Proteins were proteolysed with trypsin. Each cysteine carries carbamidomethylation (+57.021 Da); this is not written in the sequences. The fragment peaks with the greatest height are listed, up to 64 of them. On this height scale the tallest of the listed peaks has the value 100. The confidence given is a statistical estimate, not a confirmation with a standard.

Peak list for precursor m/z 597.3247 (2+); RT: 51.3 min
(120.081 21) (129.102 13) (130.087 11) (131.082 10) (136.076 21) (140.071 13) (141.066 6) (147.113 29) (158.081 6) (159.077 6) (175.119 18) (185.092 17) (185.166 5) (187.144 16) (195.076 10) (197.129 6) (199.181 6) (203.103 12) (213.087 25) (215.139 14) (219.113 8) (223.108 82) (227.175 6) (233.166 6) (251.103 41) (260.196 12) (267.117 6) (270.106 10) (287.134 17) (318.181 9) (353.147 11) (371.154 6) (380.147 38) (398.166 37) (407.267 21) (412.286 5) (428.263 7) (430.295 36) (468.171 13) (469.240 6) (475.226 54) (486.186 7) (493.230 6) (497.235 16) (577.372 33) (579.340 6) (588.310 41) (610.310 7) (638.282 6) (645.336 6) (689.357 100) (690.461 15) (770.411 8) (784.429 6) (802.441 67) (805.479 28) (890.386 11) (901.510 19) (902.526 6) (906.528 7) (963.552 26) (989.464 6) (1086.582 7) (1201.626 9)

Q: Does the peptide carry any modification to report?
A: None to report.

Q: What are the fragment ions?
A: 588.31 parent-H2O++; 577.37 y5+; 147.11 y1+; 805.48 y7+; 963.55 y9+; 213.09 b2-H2O+; 407.27 y3+; 120.08 imm F; 690.46 y6+; 129.10 y1-H2O+; 203.10 a2+; 260.20 y2+; 130.09 y1-NH3+; 270.11 b3-H2O+; 318.18 internal GIF; 906.53 y8+; 486.19 b5-H2O+; 371.15 b4-H2O+

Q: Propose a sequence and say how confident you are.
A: ETGTDLGIFIK
Conf.: 0.99

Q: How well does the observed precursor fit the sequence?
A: Theoretical m/z 597.3243; mass error +0.7 ppm.

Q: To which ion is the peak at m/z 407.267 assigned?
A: m/z 407.267, ion y3+, the last 3 residues (FIK), charge 1+.